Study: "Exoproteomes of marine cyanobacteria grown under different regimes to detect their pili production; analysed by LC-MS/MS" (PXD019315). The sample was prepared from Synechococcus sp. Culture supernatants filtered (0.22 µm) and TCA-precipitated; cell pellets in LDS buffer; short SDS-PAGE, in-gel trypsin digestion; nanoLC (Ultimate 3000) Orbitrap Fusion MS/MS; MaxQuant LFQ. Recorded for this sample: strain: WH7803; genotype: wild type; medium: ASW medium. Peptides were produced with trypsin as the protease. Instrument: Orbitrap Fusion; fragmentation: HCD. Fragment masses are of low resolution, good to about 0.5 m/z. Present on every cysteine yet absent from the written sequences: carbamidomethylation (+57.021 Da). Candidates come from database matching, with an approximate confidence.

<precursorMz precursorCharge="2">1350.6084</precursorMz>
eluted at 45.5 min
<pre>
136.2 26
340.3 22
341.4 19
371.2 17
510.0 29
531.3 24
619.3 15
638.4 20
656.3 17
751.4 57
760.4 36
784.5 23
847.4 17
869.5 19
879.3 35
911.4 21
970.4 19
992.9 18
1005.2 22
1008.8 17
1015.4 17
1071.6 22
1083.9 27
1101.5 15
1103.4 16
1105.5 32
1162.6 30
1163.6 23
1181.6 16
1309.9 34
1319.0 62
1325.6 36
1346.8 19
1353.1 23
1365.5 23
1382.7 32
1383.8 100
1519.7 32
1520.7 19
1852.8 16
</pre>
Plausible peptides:
#1 TAIDAM(+15.99)GTAEGFHGYGPEQGYGWLR (90%)
Formula: C120H170N32O38S
Error: -1.9 ppm
Intensity explained: 42%
Cleavages seen: 10 of 24
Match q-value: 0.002
Neutral mass: 2699.202 Da
Stretches of unproven order: T1-M6, G7-A9, E10-F12, P17-E18, G20-Y21, G22-R25
Assigned peaks: {"imm Y": 136.2, "y4": 531.3, "b6": 619.3, "y6": 751.4, "y13^2": 760.4, "y7": 879.3, "b18^2": 911.4, "y9": 1105.5, "y10": 1162.6, "y10+i": 1163.6, "b12": 1181.6, "y11": 1325.6, "y12": 1382.7, "y13": 1519.7, "y13+i": 1520.7, "y16": 1852.8}